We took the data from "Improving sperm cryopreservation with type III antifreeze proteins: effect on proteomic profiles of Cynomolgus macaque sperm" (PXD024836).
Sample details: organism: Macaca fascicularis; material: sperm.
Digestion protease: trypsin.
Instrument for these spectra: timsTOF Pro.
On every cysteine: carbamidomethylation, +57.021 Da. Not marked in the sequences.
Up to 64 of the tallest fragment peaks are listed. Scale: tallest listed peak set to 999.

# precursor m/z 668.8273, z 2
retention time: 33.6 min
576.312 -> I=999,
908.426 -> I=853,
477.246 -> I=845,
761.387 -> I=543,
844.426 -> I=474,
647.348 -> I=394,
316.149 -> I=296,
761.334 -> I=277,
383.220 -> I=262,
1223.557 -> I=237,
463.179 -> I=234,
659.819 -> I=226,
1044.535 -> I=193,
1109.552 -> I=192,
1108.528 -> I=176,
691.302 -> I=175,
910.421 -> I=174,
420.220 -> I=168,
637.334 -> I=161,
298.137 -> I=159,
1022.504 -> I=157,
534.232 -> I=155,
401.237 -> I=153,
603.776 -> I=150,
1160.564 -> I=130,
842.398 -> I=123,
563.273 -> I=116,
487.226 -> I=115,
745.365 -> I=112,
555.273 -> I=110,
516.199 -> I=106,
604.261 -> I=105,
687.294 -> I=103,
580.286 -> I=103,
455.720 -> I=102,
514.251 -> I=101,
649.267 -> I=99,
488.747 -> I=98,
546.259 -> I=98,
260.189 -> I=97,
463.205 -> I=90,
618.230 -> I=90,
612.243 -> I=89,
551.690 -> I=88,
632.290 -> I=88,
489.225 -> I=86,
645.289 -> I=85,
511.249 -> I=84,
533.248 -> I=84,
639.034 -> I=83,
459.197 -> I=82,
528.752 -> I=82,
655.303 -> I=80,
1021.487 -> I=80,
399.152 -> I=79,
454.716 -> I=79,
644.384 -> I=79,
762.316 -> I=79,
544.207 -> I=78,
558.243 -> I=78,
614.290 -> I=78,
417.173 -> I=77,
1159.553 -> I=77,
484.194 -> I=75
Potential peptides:
1. IDSLM(ox)NAVGCLK	99%
Elemental formula: C55H97N15O19S2; Monoisotopic mass: 1335.6527 Da; Intensity explained: 61%; Backbone bonds with an ion: 10 of 11; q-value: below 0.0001; Precursor neutral mass: 1335.640 Da; Stretches of unproven order: L11-K12
Peak labels: 260.189: y2, 420.220: y3, 477.246: y4, 576.312: y5, 647.348: y6, 761.387: y7, 908.426: y8, 454.716: y8^2+, 1021.487: y9, 511.249: y9^2+, 1108.528: y10, 1223.557: y11, 316.149: b3, 761.334: b7, 844.426: y8-CH4SO, 1044.535: y10-CH4SO, 546.259: y10-NH3^2+, 603.776: y11-NH3^2+, 298.137: b3-H2O, 558.243: b5-H2O, 842.398: b8-H2O, 659.819: parent-H2O^2+, 463.179: internal DSLM(ox)